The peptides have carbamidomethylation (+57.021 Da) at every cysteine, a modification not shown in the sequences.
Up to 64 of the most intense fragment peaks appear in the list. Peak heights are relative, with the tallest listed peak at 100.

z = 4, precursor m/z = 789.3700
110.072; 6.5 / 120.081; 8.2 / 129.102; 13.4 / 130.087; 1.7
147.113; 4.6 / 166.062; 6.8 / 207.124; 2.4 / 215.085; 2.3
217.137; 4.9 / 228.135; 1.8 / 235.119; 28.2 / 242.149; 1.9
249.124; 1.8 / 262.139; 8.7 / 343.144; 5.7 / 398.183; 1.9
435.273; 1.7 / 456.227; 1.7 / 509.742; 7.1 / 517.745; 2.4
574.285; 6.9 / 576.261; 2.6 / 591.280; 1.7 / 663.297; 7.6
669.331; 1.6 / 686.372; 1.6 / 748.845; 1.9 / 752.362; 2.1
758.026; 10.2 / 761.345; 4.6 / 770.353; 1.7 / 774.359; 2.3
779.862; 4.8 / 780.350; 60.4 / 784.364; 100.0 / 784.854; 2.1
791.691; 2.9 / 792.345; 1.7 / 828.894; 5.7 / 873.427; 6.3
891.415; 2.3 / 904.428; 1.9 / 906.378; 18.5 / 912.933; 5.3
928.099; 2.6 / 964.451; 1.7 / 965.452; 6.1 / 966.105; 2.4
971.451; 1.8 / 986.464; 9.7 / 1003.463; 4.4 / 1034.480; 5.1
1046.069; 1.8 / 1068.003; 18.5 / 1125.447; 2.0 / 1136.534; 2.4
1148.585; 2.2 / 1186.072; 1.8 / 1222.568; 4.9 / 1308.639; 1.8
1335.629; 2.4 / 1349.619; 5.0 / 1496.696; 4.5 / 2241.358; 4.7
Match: MLQINADPHYFTQVFSDLKNESGQEDK
Confidence in the match: 0.90
Modifications: none
Mass error: -6.5 ppm
Matched intensity: 36%
Protein: Cyclin-dependent kinase 5 activator 1 (CDK5R1, Q15078)
Protein's organism: Homo sapiens
Order not shown by the fragments: M1-Q3, I4-P8, T12-V14, S16-D17, G23-E25
Marked peaks: 110.072 H immonium | 120.081 F immonium | 129.102 y(1)-H2O | 130.087 y(1)-NH3 | 147.113 y(1) | 217.137 a(2) | 262.139 y(2) | 398.183 internal-PHY | 517.745 y(9)++ | 574.285 y(10)++ | 576.261 y(5) | 663.297 y(6) | 748.845 y(13)++ | 758.026 y(19)+++ | 774.359 internal-PHYFTQ | 792.345 y(7) | 904.428 y(16)-NH3++ | 906.378 y(8) | 912.933 y(16)++ | 928.099 y(24)+++ | 986.464 y(17)++ | 1003.463 b(26)+++ | 1034.480 y(9) | 1068.003 y(18)++ | 1136.534 y(19)++ | 1349.619 y(12) | 1496.696 y(13)

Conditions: Taxonomy: Homo sapiens. Protease used: trypsin. For these spectra the fragmentation method was HCD.